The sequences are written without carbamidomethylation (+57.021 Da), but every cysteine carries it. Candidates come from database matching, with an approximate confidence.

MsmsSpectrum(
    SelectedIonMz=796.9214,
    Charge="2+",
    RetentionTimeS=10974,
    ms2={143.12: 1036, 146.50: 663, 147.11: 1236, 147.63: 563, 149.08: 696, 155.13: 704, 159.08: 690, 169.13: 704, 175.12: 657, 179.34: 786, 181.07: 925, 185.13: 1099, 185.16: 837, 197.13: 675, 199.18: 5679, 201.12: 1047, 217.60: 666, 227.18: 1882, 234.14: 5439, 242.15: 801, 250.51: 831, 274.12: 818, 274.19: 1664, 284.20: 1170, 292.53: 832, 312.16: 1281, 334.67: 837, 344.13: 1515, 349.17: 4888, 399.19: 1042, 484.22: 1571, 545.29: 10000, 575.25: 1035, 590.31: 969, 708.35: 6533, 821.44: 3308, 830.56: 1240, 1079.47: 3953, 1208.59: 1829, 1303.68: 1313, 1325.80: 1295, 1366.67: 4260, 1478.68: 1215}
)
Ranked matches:
1. LIGTNCIIYPVN(deam)SK (0.99)
Modifications: deamidation on N12
Molecular formula: C71H117N17O22S
Precursor mass error: +0.2 ppm
Matched intensity: 62%
Backbone bonds with an ion: 9 of 13
Taxon: Homo sapiens
Measured neutral mass: 1591.828 Da
Explained peaks: 147.11 is y1, 234.14 is y2, 349.17 is y3, 545.29 is y5, 708.35 is y6, 821.44 is y7, 1208.59 is y10, 1366.67 is y12, 227.18 is b2, 284.20 is b3, 199.18 is a2, 159.08 is internal GT, 169.13 is internal PV-CO, 197.13 is internal PV, 312.16 is internal PVN(deam)

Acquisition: Sample source (organism): Homo sapiens. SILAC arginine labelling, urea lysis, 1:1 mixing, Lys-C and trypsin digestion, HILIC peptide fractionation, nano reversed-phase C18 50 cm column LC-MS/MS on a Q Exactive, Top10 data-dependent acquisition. Recorded for this sample: strain: U2OS; material: whole cell lysate; method: SILAC (light vs heavy arginine), Q Exactive Top10 DDA. Digest: trypsin. Fragmentation by HCD.